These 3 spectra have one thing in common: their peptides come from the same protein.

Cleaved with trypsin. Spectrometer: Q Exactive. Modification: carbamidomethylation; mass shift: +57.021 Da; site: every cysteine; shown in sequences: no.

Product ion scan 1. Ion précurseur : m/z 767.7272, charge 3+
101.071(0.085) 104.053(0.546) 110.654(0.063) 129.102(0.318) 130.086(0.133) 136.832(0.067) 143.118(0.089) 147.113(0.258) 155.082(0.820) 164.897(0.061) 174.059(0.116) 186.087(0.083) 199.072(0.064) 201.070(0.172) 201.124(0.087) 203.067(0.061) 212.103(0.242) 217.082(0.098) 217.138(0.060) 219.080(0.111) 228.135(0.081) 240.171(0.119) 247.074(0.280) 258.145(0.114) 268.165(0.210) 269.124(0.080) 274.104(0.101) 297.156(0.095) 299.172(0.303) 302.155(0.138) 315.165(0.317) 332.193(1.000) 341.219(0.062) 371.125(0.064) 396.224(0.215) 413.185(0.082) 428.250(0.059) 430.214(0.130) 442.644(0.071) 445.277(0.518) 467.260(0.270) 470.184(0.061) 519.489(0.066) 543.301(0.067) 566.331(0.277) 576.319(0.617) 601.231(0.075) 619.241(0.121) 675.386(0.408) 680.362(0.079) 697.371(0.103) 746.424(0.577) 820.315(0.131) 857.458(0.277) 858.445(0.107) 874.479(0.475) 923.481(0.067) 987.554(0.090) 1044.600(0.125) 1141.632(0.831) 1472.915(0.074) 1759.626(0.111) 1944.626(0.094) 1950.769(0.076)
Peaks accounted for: 147.11 y1, 332.19 y3, 445.28 y4, 576.32 y5, 675.39 y6, 746.42 y7, 874.48 y8, 1141.63 y11, 247.07 b2, 619.24 b6, 820.32 b8, 129.10 y1-H2O, 130.09 y1-NH3, 258.15 y2-NH3, 315.17 y3-NH3, 428.25 y4-NH3, 857.46 y8-NH3, 601.23 b6-H2O, 219.08 a2, 155.08 internal PG, 186.09 internal GQ, 199.07 internal SE-H2O, 201.12 internal SL, 203.07 internal DS, 212.10 internal NP, 217.08 internal SE, 228.14 internal LN, 268.17 internal PGI, 269.12 internal NPG, 274.10 internal SEG, 299.17 internal GIQ, 302.16 internal AVM, 341.22 internal LLN, 396.22 internal PGIQ, 430.21 internal QAVM, 467.26 internal PGIQA, 566.33 internal PGIQAV, 101.07 Imm-Q, 104.05 Imm-M
Proposed sequence: MDSEGVNSLLNPGIQAVMIGQK (99%)

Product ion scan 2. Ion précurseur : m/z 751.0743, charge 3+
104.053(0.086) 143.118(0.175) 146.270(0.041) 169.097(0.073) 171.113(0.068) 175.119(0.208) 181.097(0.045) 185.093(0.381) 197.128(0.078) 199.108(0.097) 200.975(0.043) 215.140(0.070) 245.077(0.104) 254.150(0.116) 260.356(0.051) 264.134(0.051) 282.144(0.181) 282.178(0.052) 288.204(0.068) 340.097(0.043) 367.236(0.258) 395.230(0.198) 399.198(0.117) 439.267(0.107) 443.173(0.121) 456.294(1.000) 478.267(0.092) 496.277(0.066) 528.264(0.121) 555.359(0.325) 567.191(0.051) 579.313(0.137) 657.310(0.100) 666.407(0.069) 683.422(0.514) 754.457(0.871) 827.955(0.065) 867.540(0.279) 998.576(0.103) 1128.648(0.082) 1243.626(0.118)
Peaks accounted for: 175.12 y1, 288.20 y2, 456.29 y4, 555.36 y5, 683.42 y6, 754.46 y7, 867.54 y8, 998.58 y9, 827.96 y15²⁺, 282.14 b3, 395.23 b4, 496.28 b5, 439.27 y4-NH3, 264.13 b3-H2O, 478.27 b5-H2O, 579.31 b6-H2O, 197.13 a2, 254.15 a3, 367.24 a4, 143.12 internal LG-CO, 169.10 internal PA, 171.11 internal LG, 181.10 internal TP-H2O, 199.11 internal TP, 215.14 internal LT, 245.08 internal DE, 528.26 internal PTTLD, 657.31 internal PTTLDE, 104.05 Imm-M
Proposed sequence: [Gln->pyro-Glu]-QLGLTTPTTLDEMIAQVPAIR (99%)

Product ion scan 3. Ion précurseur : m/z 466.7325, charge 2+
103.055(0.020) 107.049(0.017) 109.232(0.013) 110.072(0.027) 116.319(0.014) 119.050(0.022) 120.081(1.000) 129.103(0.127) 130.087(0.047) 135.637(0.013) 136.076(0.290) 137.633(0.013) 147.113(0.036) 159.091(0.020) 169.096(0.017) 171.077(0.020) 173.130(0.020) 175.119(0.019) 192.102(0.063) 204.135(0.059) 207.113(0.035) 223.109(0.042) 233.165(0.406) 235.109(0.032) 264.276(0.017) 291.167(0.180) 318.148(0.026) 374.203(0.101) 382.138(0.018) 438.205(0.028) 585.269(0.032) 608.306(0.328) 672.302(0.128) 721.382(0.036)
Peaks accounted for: 147.11 y1, 204.14 y2, 291.17 y3, 438.21 y4, 585.27 y5, 672.30 y6, 129.10 y1-H2O, 130.09 y1-NH3, 374.20 y4-CH4SO, 608.31 y6-CH4SO, 233.17 a2, 207.11 internal SF-CO, 235.11 internal SF, 120.08 Imm-F
Proposed sequence: FISFM[Oxidation]SGK (99%)

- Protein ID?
  Multiple sugar transport system substrate-binding protein (HMPREF9195_01391, A0AA87NRL8, Treponema medium).

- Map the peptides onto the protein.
  QLGLTTPTTLDEMIAQVPAIR (164-184), FISFMSGK (338-345), MDSEGVNSLLNPGIQAVMIGQK (393-414).

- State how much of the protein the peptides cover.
  Residues covered: 51; residues in the protein: 436; coverage: 12%.